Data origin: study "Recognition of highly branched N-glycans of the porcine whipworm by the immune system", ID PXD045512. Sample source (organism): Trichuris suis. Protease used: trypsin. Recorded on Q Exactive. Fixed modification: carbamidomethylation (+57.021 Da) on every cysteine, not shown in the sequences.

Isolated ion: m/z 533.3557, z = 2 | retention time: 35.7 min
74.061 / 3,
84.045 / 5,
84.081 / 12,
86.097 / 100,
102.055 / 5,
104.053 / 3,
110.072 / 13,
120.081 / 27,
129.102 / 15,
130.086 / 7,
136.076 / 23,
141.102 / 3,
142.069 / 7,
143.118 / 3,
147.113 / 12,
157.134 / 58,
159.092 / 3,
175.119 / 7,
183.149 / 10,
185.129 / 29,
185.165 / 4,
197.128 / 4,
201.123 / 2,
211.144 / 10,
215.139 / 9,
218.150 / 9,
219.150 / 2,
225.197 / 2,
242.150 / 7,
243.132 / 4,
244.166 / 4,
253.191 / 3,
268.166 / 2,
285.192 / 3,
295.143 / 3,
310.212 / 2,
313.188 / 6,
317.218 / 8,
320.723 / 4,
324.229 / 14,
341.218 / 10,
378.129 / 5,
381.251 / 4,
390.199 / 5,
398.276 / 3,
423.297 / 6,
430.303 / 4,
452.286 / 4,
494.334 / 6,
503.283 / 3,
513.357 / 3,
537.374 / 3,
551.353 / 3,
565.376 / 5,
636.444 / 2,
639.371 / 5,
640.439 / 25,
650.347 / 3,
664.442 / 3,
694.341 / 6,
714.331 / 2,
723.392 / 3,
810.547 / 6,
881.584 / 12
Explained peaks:
147.113,y(1)
218.150,y(2)
317.218,y(3)
430.303,y(4)
640.439,y(6)
320.723,y(6) 2+
810.547,y(8)
881.584,y(9)
185.129,b(2)
313.188,b(4)
129.102,y(1)-H2O
130.086,y(1)-NH3
201.123,y(2)-NH3
157.134,a(2)
285.192,a(4)
183.149,int(LP-CO)
211.144,int(LP)
242.150,int(LAG)
268.166,int(GLP)
324.229,int(LPL)
381.251,int(GLPL)
423.297,int(PLLV)
494.334,int(PLLVA)
84.081,Imm-K-NH3
86.097,Imm-L/I
Peptide: ALAGLPLLVAK [99%]
Modified residues: none
Chemical formula: C51H92N12O12
Monoisotopic mass: 1064.6958 Da
Precursor mass error: +1.0 ppm
Bond coverage: 8 of 10